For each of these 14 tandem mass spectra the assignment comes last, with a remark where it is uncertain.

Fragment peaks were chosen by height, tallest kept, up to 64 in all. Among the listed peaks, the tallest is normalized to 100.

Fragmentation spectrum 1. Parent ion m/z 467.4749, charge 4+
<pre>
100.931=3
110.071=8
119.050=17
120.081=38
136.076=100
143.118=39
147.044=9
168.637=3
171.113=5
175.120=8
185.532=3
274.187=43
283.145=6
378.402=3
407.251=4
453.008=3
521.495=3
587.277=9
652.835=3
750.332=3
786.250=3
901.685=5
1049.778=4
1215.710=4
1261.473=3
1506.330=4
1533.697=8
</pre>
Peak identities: 175.120 = y1+; 274.187 = y2+; 587.277 = y5+; 750.332 = y6+; 1533.697 = y12+; 143.118 = GI-CO internal; 171.113 = GI internal; 407.251 = IRH internal; 110.071 = imm. H; 120.081 = imm. F; 136.076 = imm. Y
Ranking:
  YGIDDIRHFYTN[-17.0265]DVR [0.35]
  none of these [0.65]
Observed mass: 1865.870 Da

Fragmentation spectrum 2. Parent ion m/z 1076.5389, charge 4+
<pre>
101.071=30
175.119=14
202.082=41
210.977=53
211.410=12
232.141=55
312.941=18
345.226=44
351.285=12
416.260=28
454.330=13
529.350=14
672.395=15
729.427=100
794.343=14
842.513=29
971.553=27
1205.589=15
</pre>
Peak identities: 175.119 = y1+; 232.141 = y2+; 345.226 = y3+; 416.260 = y4+; 529.350 = y5+; 729.427 = y7+; 842.513 = y8+; 971.553 = y9+; 202.082 = b2+; 101.071 = imm. Q
Ranking:
  SNQGTC[+71.0371]YNQRPIVSVGDEVVKGEILADGPSM[+15.9949]ELGE[+14.0157]LALGR [0.35]
  none of these [0.65]
Observed mass: 4302.126 Da

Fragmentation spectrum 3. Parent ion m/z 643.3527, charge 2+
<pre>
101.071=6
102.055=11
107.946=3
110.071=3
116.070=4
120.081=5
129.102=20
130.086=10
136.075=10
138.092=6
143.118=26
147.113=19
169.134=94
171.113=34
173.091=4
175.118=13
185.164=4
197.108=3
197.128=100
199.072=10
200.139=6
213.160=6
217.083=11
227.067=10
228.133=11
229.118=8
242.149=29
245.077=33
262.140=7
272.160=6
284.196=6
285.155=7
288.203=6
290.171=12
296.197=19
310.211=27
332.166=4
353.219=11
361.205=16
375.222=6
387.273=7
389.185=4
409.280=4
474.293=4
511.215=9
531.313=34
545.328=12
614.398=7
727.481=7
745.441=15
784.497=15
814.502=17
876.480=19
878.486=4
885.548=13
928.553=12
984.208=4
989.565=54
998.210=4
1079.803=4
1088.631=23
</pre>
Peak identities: 147.113 = y1+; 290.171 = y2+; 361.205 = y3+; 474.293 = y4+; 531.313 = y5+; 814.502 = y8+; 928.553 = y9+; 245.077 = b2+; 129.102 = y1-H2O+; 130.086 = y1-NH3+; 272.160 = y2-H2O+; 227.067 = b2-H2O+; 511.215 = b5-H2O+; 102.055 = a1+; 217.083 = a2+; 242.149 = GLA internal; 284.196 = GLL internal; 285.155 = LNG internal
Ranking:
  EDLNGLLGLAE[+14.0157]K [0.90]
Species: Bacillus subtilis
Observed mass: 1284.691 Da
Order not fixed by the main ion series: E1-D2, G5-L7

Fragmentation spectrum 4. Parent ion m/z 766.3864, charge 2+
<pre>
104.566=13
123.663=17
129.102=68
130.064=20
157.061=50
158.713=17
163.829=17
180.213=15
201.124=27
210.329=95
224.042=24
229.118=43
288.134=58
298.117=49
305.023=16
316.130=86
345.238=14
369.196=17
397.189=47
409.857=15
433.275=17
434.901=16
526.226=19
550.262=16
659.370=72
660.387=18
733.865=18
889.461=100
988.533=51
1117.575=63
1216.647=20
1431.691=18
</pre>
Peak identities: none made
Ranking: unassigned
Observed mass: 1530.758 Da

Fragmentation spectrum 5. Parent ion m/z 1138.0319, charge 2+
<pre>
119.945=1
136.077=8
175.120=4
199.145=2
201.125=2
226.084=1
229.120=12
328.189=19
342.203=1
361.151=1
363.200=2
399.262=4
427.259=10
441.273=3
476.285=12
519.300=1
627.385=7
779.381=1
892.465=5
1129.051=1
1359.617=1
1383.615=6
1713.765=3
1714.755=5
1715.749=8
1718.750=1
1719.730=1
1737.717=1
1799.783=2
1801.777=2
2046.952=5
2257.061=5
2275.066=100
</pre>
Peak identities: 175.120 = y1+; 363.200 = y3+; 476.285 = y4+; 779.381 = y7+; 892.465 = y8+; 2046.952 = y18+; 229.120 = b2+; 328.189 = b3+; 427.259 = b4+; 1383.615 = b12+; 1799.783 = b16+; 201.125 = a2+; 399.262 = a4+; 1129.051 = prec-H2O++; 2275.066 = prec+; 441.273 = EVVI internal; 136.077 = imm. Y
Ranking:
  VEVVIPEEYMGDIMGDITSR with a sodium ion in place of a proton (+21.982 Da) (unlocalised) [0.40]
  none of these [0.60]
Observed mass: 2274.049 Da

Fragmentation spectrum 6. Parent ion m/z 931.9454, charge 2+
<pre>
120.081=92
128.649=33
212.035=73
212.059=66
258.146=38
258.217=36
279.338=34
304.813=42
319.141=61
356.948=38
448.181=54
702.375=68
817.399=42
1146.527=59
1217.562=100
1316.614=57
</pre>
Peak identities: 702.375 = y7+; 817.399 = y8+; 1146.527 = y11+; 1217.562 = y12+; 1316.614 = y13+; 319.141 = b3+; 448.181 = b4+; 258.146 = y2-H2O+; 120.081 = imm. F
Ranking:
  NGFEVVAEAEN[+0.9840]GAQAVEK [0.90]
Species: Bacillus subtilis
Observed mass: 1861.876 Da
Order not fixed by the main ion series: N1-F3, E8-E10, G12-K18

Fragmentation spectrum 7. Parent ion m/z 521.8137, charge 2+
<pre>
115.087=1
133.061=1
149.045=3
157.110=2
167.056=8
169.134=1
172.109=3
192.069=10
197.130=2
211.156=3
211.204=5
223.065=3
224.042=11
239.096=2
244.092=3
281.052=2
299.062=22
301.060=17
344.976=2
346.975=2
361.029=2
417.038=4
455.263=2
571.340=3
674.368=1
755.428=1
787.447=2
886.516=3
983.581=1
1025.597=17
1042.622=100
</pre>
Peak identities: 674.368 = y6+; 787.447 = y7+; 886.516 = y8+; 571.340 = b5+; 755.428 = b7+; 172.109 = y1-NH3+; 455.263 = y4-NH3+; 1042.622 = prec+
Ranking:
  RVIAMPSVR[+14.0157] [0.40]
  none of these [0.60]
Observed mass: 1041.613 Da

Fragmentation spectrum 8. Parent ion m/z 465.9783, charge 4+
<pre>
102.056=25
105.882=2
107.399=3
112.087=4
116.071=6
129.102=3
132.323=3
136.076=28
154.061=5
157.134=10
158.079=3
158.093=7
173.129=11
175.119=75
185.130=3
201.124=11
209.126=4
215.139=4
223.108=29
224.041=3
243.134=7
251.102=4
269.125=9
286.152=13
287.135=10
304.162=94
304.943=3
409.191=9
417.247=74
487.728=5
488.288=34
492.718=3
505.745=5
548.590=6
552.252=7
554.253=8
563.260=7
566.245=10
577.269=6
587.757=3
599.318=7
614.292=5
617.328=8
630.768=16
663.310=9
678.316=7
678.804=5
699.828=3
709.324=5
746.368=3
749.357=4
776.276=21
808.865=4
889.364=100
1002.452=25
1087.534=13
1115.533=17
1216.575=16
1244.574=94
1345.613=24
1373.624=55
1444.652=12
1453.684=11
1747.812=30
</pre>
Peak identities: 175.119 = y1+; 304.162 = y2+; 417.247 = y3+; 209.126 = y3++; 488.288 = y4+; 617.328 = y5+; 746.368 = y6+; 563.260 = y9++; 749.357 = y13++; 1747.812 = y15+; 201.124 = b2+; 889.364 = b8+; 1002.452 = b9+; 1115.533 = b10+; 1244.574 = b11+; 1373.624 = b12+; 1444.652 = b13+; 158.093 = y1-NH3+; 286.152 = y2-H2O+; 287.135 = y2-NH3+; 599.318 = y5-H2O+; 554.253 = y9-H2O++; 173.129 = a2+; 1087.534 = a10+; 1216.575 = a11+; 157.134 = AI-CO internal; 185.130 = AI internal; 215.139 = LE-CO internal; 223.108 = SY-CO internal; 243.134 = LE internal; 251.102 = SY internal; 102.056 = imm. E; 112.087 = imm. R-NH3; 136.076 = imm. Y
Ranking:
  LSYATSLDLLEEAIER + a calcium ion in place of two protons (+37.947 Da) (site open) [0.90]
Species: Bacillus subtilis
Observed mass: 1859.884 Da

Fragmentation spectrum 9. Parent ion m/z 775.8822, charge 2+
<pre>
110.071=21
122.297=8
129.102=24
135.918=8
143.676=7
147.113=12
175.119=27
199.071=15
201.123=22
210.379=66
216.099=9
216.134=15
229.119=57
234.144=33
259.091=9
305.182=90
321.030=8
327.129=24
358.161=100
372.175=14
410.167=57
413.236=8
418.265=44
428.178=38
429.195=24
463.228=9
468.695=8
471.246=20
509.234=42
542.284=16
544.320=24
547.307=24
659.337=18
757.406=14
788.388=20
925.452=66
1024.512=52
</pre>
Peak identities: 175.119 = y1+; 544.320 = y5+; 788.388 = y7+; 925.452 = y8+; 463.228 = y8++; 1024.512 = y9+; 199.071 = b2+; 327.129 = b3+; 428.178 = b4+; 410.167 = b4-H2O+; 509.234 = b5-H2O+; 110.071 = imm. H
Ranking:
  TN[-17.0265]QTVVHEDNAAIR [0.50]
  TNQ[-17.0265]TVVHEDNAAIR [0.25]
  none of these [0.25]
The doubt is over which residue is modified.
Observed mass: 1549.750 Da

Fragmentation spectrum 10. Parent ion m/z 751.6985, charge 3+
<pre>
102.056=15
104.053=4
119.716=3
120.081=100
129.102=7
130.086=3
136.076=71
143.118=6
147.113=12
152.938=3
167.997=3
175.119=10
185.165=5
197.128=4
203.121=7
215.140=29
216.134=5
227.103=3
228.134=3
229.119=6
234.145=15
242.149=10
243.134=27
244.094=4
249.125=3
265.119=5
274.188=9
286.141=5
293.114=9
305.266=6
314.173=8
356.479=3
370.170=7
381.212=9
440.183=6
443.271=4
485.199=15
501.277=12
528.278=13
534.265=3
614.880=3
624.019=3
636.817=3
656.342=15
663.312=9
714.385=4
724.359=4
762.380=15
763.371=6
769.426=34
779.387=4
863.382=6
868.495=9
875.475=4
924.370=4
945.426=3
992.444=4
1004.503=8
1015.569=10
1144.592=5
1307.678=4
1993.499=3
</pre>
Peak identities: 147.113 = y1+; 234.145 = y2+; 381.212 = y3+; 528.278 = y4+; 656.342 = y5+; 769.426 = y6+; 868.495 = y7+; 1015.569 = y8+; 1144.592 = y9+; 1307.678 = y10+; 243.134 = b2+; 314.173 = b3+; 945.426 = b9+; 129.102 = y1-H2O+; 130.086 = y1-NH3+; 216.134 = y2-H2O+; 102.056 = a1+; 215.140 = a2+; 242.149 = IQ internal; 265.119 = YE-CO internal; 293.114 = YE internal; 370.170 = PSAN internal; 440.183 = FYE internal; 485.199 = PSAND internal; 120.081 = imm. F; 136.076 = imm. Y
Ranking:
  ELAPSANDFYEFVIQFFSK with an M+1 precursor [0.55]
  ELAPSAN[+0.9840]DFYEFVIQFFSK [0.35]
A deamidated peptide is hard to tell from a heavier isotope of the unmodified one.
Species: Bacillus subtilis
Observed mass: 2252.074 Da (M+1 peak)

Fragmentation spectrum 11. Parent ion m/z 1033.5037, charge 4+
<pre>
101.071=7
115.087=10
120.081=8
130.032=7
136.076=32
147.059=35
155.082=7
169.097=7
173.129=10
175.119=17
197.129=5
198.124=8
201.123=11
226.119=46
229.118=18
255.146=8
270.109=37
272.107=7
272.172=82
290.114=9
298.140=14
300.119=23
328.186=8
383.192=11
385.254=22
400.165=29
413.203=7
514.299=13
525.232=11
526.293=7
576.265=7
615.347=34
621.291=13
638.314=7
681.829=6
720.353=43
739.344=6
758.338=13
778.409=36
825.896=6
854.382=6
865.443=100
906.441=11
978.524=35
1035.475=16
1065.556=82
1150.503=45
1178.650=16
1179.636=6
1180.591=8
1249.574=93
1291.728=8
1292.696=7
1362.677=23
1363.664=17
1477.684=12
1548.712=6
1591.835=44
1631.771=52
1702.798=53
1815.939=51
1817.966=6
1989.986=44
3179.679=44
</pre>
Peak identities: 175.119 = y1+; 272.172 = y2+; 385.254 = y3+; 514.299 = y4+; 615.347 = y5+; 778.409 = y6+; 865.443 = y7+; 978.524 = y8+; 1065.556 = y9+; 1178.650 = y10+; 1291.728 = y11+; 1815.939 = y16+; 1989.986 = y17+; 169.097 = b2+; 298.140 = b3+; 621.291 = b6+; 720.353 = b7+; 906.441 = b8+; 1035.475 = b9+; 1150.503 = b10+; 1249.574 = b11+; 1477.684 = b13+; 1548.712 = b14+; 255.146 = y2-NH3+; 1631.771 = b15-H2O+; 1702.798 = b16-H2O+; 173.129 = SI-CO internal; 198.124 = PQ-CO internal; 201.123 = SI internal; 226.119 = PQ internal; 229.118 = EV internal; 272.107 = C[+71.0371]P internal; 300.119 = PSD internal; 328.186 = DVL internal; 400.165 = C[+71.0371]PQ internal; 413.203 = PSDL internal; 525.232 = PQPSD internal; 638.314 = PQPSDL internal; 101.071 = imm. Q; 136.076 = imm. Y
Ranking:
  APEPPEVWEDVLDATAYGSIC[+71.0371]PQPSDLLSLSYTELPR with an M+1 precursor [0.90]
Species: Bacillus subtilis
Observed mass: 4129.986 Da (M+1 peak)

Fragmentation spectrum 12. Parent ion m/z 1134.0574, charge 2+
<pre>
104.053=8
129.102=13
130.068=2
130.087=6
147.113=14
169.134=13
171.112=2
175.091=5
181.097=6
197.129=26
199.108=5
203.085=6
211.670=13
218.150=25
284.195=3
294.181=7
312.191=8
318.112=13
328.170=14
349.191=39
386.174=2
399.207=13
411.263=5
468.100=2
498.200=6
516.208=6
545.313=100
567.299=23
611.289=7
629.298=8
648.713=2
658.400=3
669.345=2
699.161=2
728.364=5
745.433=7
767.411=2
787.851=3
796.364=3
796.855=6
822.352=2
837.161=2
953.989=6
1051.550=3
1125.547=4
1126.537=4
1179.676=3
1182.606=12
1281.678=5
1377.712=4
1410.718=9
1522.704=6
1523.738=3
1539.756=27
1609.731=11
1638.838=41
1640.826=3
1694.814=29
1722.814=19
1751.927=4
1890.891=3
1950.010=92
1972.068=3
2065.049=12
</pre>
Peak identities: none made
Ranking: none found
Observed mass: 2266.100 Da

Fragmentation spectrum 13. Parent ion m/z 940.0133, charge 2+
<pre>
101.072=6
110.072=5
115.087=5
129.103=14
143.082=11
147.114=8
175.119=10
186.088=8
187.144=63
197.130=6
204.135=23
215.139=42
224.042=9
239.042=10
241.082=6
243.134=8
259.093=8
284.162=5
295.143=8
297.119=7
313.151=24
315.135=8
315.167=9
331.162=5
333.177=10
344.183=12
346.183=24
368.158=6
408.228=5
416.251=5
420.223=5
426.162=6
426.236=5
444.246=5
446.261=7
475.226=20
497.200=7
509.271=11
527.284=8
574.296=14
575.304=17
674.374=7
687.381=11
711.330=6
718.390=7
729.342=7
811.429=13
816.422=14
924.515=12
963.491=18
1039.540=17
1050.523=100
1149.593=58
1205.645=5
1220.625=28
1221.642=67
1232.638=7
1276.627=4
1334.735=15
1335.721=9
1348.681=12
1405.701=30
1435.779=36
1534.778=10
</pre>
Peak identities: none made
Ranking: unidentified
Observed mass: 1878.012 Da

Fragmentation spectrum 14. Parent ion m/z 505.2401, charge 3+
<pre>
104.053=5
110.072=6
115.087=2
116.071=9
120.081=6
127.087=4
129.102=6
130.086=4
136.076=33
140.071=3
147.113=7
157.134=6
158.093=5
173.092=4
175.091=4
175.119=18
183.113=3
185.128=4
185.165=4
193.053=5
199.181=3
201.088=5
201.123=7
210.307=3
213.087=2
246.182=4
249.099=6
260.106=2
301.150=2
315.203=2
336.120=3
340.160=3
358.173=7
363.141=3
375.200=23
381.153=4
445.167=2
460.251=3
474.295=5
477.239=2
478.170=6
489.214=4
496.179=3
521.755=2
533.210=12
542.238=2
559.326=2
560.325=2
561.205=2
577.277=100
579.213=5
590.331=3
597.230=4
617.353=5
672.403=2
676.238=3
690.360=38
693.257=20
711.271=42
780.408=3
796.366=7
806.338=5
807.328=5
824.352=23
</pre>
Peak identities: 175.119 = y1+; 375.200 = y3+; 577.277 = y5+; 690.360 = y6+; 381.153 = b3+; 496.179 = b4+; 597.230 = b5+; 711.271 = b6+; 824.352 = b7+; 158.093 = y1-NH3+; 301.150 = y2-NH3+; 358.173 = y3-NH3+; 489.214 = y4-NH3+; 249.099 = b2-H2O+; 363.141 = b3-H2O+; 478.170 = b4-H2O+; 579.213 = b5-H2O+; 693.257 = b6-H2O+; 806.338 = b7-H2O+; 807.328 = b7-NH3+; 157.134 = LA-CO internal; 173.092 = GE[+14.0157]-CO internal; 185.128 = LA internal; 201.088 = GE[+14.0157] internal; 260.106 = AMG internal; 445.167 = NDTN internal; 104.053 = imm. M; 110.072 = imm. H
Ranking:
  EHNDTNILAMGE[+14.0157]R [0.90]
Species: Bacillus subtilis
Observed mass: 1512.698 Da
Order not fixed by the main ion series: E1-N3, A9-M10, G11-E12

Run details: Sample species: Bacillus subtilis subsp. subtilis str. 168. The proteins had been digested by trypsin. The mass spectrometer used for acquisition was Q Exactive.